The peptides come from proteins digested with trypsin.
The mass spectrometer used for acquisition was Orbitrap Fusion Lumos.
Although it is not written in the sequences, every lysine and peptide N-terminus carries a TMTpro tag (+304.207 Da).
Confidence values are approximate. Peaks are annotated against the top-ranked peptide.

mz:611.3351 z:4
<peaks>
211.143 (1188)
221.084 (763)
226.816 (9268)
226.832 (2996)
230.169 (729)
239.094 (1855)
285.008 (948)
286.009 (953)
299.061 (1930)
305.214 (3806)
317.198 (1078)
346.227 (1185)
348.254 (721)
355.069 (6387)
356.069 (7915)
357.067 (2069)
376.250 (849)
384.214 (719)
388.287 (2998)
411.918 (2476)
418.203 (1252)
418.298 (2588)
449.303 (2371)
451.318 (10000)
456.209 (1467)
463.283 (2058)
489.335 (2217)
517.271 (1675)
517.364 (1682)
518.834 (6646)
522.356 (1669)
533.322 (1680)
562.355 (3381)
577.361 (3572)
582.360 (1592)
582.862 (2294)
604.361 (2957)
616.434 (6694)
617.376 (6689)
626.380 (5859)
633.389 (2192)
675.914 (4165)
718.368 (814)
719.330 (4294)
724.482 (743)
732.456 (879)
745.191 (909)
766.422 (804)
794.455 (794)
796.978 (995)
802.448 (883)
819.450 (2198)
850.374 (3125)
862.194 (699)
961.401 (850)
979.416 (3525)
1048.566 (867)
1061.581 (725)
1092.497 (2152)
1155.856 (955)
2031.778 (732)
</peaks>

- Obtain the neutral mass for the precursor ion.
  In daltons, 2441.311, from (m/z − 1.00728) × 4.

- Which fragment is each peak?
  whole tag	305.214
y3	418.203
b1	418.298
b2	489.335
y4	517.271
b4++	518.834
b5++	582.862
b3	604.361
b6-H2O++	617.376
b6++	626.380
b7++	675.914
y6	719.330
b8++	732.456
b9++	796.978
y7	850.374
y8-H2O	961.401
y8	979.416
y9	1092.497

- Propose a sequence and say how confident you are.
  1. LADKQSVLEMSDVNER, 99%

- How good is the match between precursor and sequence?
  Referenced to the computed m/z of 611.3343, the error is +1.3 ppm.